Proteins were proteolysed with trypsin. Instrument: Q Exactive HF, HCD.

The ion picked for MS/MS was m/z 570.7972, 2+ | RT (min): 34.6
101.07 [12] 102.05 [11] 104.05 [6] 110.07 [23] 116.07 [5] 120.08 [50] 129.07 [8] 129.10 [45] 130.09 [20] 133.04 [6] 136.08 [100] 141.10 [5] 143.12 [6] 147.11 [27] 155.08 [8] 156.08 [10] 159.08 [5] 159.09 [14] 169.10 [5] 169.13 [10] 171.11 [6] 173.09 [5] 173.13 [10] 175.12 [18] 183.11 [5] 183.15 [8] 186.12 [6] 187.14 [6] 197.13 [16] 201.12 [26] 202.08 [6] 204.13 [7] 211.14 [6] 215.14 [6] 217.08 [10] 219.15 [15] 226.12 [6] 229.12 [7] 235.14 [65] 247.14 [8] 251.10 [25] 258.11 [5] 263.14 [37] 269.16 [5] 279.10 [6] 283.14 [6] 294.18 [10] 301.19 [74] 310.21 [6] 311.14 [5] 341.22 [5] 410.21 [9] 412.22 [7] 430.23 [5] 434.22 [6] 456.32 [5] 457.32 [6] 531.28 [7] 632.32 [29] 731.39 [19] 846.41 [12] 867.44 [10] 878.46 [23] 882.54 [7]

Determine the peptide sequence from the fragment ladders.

Precursor m/z = 570.7972, charge = 2+, neutral mass = 1139.580 Da.

Start at 19.018 (water plus a proton) and follow the y series from the C-terminus:
y1 147.11: +128.09 = K
y2 204.13: +57.02 = G
y3 301.19: +97.06 = P
y4 430.23: +129.04 = E
y5 531.28: +101.05 = T
y6 632.32: +101.04 = T
y7 731.39: +99.07 = V
y8 878.46: +147.07 = F
Gap between the last y ion and the whole peptide (MH+): 262.13 = a gap that could be V + Y

We read the b series from the N-terminus, starting from a proton (1.007):
b2 263.14: +262.13 = a gap that could be V + Y
b3 410.21: +147.07 = F

Partial sequence: [262.13 Da]FVTTEPGK.

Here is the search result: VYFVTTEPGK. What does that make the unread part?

VY accounts for the 262.13 gap (calc. 262.132).
The peptide's calculated mass is 1139.586 Da.

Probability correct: 99%
Fragment matches:
102.05 → E immonium
120.08 → F immonium
129.10 → y1-18
130.09 → y1-17
136.08 → Y immonium
147.11 → y1
155.08 → internal-PG
173.13 → internal-VT-28
183.11 → internal-VT-18
186.12 → y2-18
201.12 → internal-VT
204.13 → y2
219.15 → internal-FV-28
235.14 → a2
247.14 → internal-FV
263.14 → b2
283.14 → internal-YF-28
301.19 → y3
311.14 → internal-YF
410.21 → b3
412.22 → y4-18
430.23 → y4
531.28 → y5
632.32 → y6
731.39 → y7
878.46 → y8